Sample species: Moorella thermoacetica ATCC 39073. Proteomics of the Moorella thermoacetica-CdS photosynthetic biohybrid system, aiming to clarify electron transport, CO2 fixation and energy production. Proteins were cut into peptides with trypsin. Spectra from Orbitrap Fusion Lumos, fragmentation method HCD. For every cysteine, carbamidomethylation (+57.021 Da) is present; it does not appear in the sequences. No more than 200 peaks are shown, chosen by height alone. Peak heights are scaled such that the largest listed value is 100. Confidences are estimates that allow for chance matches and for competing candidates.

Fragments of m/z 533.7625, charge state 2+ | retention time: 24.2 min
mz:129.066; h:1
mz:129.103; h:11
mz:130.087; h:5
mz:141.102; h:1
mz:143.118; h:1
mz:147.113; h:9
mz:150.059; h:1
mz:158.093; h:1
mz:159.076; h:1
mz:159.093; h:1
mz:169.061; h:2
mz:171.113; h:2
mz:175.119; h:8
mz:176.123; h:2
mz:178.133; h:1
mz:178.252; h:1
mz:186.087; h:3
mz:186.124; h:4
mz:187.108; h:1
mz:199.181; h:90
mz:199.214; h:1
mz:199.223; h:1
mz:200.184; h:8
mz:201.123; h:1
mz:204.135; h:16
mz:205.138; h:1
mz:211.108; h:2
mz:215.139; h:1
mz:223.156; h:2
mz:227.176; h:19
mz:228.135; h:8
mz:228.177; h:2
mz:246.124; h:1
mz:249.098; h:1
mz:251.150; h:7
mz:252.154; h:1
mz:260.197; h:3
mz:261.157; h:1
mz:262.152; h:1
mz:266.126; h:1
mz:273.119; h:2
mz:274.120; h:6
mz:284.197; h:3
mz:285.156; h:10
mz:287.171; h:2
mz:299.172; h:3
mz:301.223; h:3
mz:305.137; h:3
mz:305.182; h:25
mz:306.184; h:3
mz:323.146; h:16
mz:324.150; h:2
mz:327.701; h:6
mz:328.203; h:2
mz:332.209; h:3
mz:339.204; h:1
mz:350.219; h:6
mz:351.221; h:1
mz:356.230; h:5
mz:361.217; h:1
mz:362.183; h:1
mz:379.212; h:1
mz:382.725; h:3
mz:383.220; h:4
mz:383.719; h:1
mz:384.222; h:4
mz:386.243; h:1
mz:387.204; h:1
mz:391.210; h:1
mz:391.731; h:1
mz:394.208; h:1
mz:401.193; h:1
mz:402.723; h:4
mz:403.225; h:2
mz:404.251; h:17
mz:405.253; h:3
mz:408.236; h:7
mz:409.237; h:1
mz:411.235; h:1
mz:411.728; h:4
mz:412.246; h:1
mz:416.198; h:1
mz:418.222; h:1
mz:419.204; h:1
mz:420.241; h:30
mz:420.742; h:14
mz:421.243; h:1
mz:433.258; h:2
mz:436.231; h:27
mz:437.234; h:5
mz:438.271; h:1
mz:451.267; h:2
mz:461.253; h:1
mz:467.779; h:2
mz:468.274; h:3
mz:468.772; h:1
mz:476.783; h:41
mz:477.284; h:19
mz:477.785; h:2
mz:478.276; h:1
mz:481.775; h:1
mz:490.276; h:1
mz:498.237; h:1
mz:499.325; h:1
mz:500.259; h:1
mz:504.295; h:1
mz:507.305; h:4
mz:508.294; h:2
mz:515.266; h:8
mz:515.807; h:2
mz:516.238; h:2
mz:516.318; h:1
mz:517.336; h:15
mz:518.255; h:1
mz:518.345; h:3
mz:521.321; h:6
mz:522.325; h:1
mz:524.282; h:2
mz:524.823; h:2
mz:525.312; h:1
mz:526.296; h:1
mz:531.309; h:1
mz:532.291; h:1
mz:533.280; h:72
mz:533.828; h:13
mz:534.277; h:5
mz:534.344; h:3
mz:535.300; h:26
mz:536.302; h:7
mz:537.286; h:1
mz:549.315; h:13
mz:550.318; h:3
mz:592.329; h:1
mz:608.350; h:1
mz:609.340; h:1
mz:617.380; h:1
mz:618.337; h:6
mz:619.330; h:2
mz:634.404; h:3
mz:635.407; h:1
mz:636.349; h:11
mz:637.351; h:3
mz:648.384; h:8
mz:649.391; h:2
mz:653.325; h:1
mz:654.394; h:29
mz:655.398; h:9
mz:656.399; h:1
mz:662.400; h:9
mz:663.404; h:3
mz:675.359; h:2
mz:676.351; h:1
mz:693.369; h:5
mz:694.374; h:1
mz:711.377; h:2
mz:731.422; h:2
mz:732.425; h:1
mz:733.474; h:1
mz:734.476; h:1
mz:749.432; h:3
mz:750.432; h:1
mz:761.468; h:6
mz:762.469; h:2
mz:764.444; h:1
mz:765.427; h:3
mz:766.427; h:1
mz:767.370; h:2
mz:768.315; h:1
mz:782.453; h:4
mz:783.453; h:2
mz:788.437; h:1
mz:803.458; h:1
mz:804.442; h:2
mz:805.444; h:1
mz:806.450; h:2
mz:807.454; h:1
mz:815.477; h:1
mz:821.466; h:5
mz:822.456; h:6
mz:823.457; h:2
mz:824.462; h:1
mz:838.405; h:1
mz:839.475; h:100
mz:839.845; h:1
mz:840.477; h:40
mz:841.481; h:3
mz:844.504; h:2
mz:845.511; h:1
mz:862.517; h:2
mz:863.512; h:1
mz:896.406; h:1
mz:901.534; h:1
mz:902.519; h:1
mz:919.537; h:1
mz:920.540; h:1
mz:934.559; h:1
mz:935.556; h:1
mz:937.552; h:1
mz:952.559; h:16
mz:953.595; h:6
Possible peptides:
  LGENEYVSR (prob. 0.90)
Modifications: none
Molecular formula: C45H71N13O17
Calculated monoisotopic mass: 1065.5091 Da
Precursor error: +1.3 ppm
Matched intensity: 2%
Backbone bonds with an ion: 7 of 8
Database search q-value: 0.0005
Measured neutral mass: 1065.510 Da
Peak identities:
| m/z | ion |
|---|---|
| 175.119 | y1 |
| 262.152 | y2 |
| 361.217 | y3 |
| 524.282 | y4 |
| 653.325 | y5 |
| 767.370 | y6 |
| 896.406 | y7 |
| 171.113 | b2 |
| 158.093 | y1-NH3 |
| 143.118 | a2 |
| 176.123 | y1 13C |